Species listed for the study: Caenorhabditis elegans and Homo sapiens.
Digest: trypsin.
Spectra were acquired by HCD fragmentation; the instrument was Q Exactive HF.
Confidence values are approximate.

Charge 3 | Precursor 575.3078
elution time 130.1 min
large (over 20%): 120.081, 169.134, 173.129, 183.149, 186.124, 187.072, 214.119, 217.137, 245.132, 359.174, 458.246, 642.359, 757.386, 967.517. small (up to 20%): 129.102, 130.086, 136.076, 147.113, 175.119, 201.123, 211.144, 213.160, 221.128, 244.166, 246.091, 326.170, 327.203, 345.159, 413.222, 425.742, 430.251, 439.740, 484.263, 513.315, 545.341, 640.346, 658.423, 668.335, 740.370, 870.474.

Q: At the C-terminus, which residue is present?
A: A = alanine.

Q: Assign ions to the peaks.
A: y5 = 513.315; y6 +E = 642.359; y8 +ID = 870.474; y9^2+ +P = 484.263; b2 +IM = 245.132; b3 +N = 359.174; b4 +V = 458.246; b7 +IGE = 757.386; b9 +PI = 967.517; b7-NH3 = 740.370; a2 = 217.137; a4 = 430.251; internal PI-CO = 183.149; internal NV-CO = 186.124; internal GE = 187.072; internal PI = 211.144; internal VI = 213.160; internal NV = 214.119; internal MN = 246.091; internal PID = 326.170; internal NVI = 327.203; internal MNV = 345.159; internal PIDERG = 668.335

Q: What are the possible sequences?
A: IMNVIGEPIDERGPIA, 99%

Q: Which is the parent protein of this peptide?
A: ATP synthase subunit beta, mitochondrial (atp-2, P46561, Caenorhabditis elegans), residues 153 to 168.

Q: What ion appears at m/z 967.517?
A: You are looking at b9 at m/z 967.517, which corresponds to the first 9 residues (IMNVIGEPI), charge 1+.

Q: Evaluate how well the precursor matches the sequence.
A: Calc. m/z 575.3064, error +2.4 ppm.